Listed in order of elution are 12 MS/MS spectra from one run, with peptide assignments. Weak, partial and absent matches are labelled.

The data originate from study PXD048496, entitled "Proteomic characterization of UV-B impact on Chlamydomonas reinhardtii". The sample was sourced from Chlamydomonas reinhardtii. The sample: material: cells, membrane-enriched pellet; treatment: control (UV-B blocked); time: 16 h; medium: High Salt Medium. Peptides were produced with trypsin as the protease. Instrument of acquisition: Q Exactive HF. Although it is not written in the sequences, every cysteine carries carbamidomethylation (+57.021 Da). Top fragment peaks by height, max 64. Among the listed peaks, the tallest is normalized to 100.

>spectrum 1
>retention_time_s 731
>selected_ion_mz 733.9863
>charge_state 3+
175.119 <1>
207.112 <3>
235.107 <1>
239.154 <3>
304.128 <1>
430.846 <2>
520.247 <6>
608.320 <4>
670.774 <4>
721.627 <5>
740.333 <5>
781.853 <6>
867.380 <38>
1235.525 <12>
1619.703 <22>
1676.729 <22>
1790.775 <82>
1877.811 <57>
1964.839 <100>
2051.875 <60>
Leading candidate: unknown
Measured neutral mass: 2198.937 Da

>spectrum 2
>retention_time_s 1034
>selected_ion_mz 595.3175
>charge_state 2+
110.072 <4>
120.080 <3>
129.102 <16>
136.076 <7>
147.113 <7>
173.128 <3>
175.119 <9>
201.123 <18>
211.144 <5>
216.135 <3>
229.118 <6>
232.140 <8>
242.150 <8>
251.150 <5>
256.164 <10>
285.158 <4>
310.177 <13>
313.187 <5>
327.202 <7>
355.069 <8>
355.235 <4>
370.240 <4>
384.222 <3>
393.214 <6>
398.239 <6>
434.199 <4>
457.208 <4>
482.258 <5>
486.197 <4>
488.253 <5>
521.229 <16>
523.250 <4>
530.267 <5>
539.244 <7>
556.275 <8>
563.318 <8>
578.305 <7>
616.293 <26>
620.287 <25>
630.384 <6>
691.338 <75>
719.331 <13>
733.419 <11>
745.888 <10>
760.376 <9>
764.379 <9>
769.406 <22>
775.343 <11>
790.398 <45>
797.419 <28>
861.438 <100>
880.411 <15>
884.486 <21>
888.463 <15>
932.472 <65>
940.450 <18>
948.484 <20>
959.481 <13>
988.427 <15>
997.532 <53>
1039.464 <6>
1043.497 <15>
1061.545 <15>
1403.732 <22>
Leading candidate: KSLLQYM(ox)YK [0.55] or other [0.45]
Measured neutral mass: 1188.620 Da
Peaks accounted for: 147.113 (y1) | 310.177 (y2) | 457.208 (y3) | 1061.545 (y8) | 216.135 (b2) | 733.419 (b6) | 129.102 (y1-H2O) | 393.214 (y3-CH4SO) | 556.275 (y4-CH4SO) | 797.419 (y6-CH4SO) | 997.532 (y8-CH4SO) | 563.318 (p-CH4SO^2) | 136.076 (imm Y)

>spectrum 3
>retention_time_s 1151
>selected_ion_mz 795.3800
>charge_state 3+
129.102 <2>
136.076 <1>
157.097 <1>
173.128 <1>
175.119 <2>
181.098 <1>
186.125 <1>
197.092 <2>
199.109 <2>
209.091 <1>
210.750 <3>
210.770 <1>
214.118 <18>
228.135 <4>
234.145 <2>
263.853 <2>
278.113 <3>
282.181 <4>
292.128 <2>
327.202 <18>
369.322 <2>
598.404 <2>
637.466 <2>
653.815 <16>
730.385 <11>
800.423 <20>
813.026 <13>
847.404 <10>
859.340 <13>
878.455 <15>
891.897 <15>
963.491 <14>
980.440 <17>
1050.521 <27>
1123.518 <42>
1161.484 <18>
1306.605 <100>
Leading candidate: VNIVINYDM(ox)PESDDKSKGESK [0.90]
Bond coverage: 5 of 20
Measured neutral mass: 2383.118 Da
Peaks accounted for: 234.145 (y2) | 878.455 (y8) | 1306.605 (y12) | 653.815 (y12^2) | 214.118 (b2) | 327.202 (b3) | 129.102 (y1-H2O) | 197.092 (b2-NH3) | 186.125 (a2) | 228.135 (int NI) | 278.113 (int NY) | 136.076 (imm Y)

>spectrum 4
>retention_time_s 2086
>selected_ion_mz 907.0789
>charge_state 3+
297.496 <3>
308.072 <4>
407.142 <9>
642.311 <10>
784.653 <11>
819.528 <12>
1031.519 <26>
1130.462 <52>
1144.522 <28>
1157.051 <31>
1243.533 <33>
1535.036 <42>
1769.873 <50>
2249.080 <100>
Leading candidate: M(ox)CVSTYQAASGAGAAAM(ox)EELRQQTR [0.60] or other [0.40]
Measured neutral mass: 2718.215 Da
Peaks accounted for: 1157.051 (y22^2) | 308.072 (b2) | 407.142 (b3) | 1243.533 (b12) | 2249.080 (y22-CH4SO)

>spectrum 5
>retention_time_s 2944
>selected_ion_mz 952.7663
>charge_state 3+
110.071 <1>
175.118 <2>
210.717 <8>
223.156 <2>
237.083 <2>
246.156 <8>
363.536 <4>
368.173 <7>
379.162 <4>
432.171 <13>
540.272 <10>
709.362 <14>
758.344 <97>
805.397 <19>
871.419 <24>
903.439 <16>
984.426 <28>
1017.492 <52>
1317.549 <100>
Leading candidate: M(ox)FHIVDTNCNPGLADHFIPANDDAR [0.60] or other [0.40]
Measured neutral mass: 2855.277 Da
Peaks accounted for: 175.118 (y1) | 246.156 (y2) | 758.344 (y7) | 871.419 (y8) | 432.171 (b3) | 368.173 (b3-CH4SO) | 984.426 (b17-H2O^2) | 110.071 (imm H)

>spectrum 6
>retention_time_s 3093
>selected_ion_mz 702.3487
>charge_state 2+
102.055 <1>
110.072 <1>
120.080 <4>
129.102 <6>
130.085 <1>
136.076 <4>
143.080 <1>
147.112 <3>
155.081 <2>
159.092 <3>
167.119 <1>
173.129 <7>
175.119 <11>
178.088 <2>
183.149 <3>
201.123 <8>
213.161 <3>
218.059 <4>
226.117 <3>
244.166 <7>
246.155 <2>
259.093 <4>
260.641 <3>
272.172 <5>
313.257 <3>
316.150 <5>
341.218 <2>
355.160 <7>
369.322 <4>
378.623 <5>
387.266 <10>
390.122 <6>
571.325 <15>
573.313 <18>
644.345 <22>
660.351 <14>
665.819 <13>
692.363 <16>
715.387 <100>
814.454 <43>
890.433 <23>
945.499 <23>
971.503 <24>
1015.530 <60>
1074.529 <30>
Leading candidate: SIEEMVAAANAAAR [0.99]
Bond coverage: 9 of 13
Measured neutral mass: 1402.683 Da
Peaks accounted for: 175.119 (y1) | 246.155 (y2) | 573.313 (y6) | 644.345 (y7) | 715.387 (y8) | 814.454 (y9) | 945.499 (y10) | 1074.529 (y11) | 201.123 (b2) | 173.129 (a2) | 143.080 (int AA) | 259.093 (int EE) | 102.055 (imm E)

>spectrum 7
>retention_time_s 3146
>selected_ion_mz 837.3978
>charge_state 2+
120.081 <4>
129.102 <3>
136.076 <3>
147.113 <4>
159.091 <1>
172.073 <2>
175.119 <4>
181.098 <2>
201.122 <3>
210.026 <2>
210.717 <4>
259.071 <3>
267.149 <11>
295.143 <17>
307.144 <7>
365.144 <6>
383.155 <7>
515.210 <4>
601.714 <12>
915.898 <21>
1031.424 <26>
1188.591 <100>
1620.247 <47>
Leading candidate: unassigned
Measured neutral mass: 1672.781 Da

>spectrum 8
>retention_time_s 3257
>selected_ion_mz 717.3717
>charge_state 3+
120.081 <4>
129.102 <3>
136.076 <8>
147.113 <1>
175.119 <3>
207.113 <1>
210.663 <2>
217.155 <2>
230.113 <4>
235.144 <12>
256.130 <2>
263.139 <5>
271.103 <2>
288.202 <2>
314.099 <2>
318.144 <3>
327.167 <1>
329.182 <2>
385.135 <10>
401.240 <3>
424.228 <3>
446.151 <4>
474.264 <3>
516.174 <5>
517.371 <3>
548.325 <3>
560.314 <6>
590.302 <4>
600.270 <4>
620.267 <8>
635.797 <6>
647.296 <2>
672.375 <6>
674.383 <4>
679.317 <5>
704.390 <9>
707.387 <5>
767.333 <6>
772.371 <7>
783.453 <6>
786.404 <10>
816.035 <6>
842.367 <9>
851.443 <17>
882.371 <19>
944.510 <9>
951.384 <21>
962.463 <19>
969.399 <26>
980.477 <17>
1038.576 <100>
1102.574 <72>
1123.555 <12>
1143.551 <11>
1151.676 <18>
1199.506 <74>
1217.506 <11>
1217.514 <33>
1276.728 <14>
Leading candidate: YVVSGDDAKLPASPMAIM(ox)LR [0.80] or YVVSGDDAKLPASPM(ox)AIMLR [0.10]
Same sequence; the site is what is uncertain.
Measured neutral mass: 2149.093 Da
Peaks accounted for, assuming the first: 175.119 (y1) | 288.202 (y2) | 548.325 (y4) | 424.228 (y7^2) | 1102.574 (y10) | 672.375 (y12^2) | 851.443 (y16^2) | 263.139 (b2) | 783.453 (y7-CH4SO) | 1038.576 (y10-CH4SO) | 235.144 (a2) | 136.076 (imm Y)

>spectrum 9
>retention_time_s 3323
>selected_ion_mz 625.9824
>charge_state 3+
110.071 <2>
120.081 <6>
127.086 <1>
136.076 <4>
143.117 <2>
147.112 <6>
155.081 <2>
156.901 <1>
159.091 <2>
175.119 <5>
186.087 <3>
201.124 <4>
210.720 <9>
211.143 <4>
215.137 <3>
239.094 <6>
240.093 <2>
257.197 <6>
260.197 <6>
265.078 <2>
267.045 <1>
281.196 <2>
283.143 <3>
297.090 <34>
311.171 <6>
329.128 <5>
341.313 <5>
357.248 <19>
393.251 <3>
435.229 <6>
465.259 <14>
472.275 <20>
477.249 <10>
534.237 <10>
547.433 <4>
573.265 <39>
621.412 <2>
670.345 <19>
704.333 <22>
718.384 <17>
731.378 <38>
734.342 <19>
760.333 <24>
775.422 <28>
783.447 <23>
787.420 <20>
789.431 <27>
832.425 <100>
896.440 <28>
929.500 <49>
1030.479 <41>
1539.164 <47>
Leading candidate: unidentified
Measured neutral mass: 1874.925 Da

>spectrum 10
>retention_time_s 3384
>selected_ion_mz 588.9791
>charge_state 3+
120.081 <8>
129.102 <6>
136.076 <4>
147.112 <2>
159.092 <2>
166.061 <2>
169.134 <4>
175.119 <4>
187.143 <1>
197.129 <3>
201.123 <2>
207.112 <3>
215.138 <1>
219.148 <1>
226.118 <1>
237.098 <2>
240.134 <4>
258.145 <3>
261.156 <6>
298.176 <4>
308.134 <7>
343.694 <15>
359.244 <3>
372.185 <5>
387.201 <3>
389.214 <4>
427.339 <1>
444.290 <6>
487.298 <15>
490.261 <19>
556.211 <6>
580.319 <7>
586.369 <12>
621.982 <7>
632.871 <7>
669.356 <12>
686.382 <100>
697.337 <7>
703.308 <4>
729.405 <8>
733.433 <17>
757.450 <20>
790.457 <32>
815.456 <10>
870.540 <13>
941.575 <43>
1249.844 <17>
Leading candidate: GVTIGNFYGGIPVTQNK [0.90]
Bond coverage: 6 of 16
Measured neutral mass: 1763.915 Da
Peaks accounted for: 147.112 (y1) | 261.156 (y2) | 389.214 (y3) | 490.261 (y4) | 686.382 (y6) | 343.694 (y6^2) | 258.145 (b3) | 372.185 (y3-NH3) | 240.134 (b3-H2O) | 129.102 (a2) | 169.134 (int PV-CO) | 187.143 (int TI-CO) | 197.129 (int PV) | 201.123 (int VT) | 215.138 (int TI) | 298.176 (int PVT) | 120.081 (imm F) | 136.076 (imm Y)

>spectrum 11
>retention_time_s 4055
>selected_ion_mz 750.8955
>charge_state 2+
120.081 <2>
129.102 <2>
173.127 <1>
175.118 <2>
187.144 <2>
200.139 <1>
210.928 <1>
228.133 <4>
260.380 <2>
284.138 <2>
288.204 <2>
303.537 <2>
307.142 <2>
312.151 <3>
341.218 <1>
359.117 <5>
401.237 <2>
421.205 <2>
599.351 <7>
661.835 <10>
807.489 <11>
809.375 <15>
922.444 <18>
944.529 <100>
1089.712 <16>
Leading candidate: unidentified
Measured neutral mass: 1499.776 Da

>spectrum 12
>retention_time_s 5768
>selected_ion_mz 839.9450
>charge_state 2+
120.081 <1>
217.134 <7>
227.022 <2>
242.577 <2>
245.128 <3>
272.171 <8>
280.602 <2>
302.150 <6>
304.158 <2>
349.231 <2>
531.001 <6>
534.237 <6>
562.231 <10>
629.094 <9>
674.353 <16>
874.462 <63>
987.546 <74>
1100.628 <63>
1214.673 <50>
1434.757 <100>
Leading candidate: no peptide assigned
Measured neutral mass: 1677.875 Da